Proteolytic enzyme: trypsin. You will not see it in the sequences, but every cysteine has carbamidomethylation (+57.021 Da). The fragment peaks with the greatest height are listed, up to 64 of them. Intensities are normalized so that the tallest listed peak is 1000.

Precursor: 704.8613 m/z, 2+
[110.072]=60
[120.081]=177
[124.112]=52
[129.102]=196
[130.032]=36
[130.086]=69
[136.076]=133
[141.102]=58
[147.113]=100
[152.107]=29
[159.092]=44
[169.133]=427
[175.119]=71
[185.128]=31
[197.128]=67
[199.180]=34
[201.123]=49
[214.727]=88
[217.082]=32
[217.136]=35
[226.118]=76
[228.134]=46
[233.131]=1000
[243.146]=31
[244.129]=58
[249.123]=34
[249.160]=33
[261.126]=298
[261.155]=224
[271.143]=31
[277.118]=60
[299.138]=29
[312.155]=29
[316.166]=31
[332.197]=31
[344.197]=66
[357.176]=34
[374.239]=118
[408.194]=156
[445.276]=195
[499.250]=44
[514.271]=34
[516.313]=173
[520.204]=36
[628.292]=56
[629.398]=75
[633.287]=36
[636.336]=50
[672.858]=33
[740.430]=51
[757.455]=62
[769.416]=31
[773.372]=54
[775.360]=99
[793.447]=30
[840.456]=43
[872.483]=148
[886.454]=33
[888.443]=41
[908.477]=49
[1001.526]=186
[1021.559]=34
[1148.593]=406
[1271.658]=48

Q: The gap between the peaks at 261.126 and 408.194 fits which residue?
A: The gap amounts to 147.068; the matching residue is phenylalanine (F) at residue mass 147.068.

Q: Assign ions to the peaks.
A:
233.131 → a2
1148.593 → y10
261.126 → b2
261.155 → y2
445.276 → y4
1001.526 → y9
120.081 → immonium F
516.313 → y5
408.194 → b3
872.483 → y8
374.239 → y3
629.398 → y6
197.128 → b2-CH4SO
344.197 → b3-CH4SO
757.455 → y7
277.118 → internal FE
244.129 → y2-NH3
740.430 → y7-NH3
520.204 → internal FEDQ
357.176 → internal DQL
249.123 → internal FE-CO
672.858 → prec-CH4SO++
243.146 → y2-H2O
185.128 → internal LA

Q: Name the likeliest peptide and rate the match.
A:
1. M[+15.9949]IFEDQLAAIKN (secure)

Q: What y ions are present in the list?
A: y2, y3, y4, y5, y6, y7, y8, y9 and y10.

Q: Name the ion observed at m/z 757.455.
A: The peak at m/z 757.455 belongs to y7, i.e. the last 7 residues (QLAAIKN), charge 1+.

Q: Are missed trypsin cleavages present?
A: 1, namely after K11.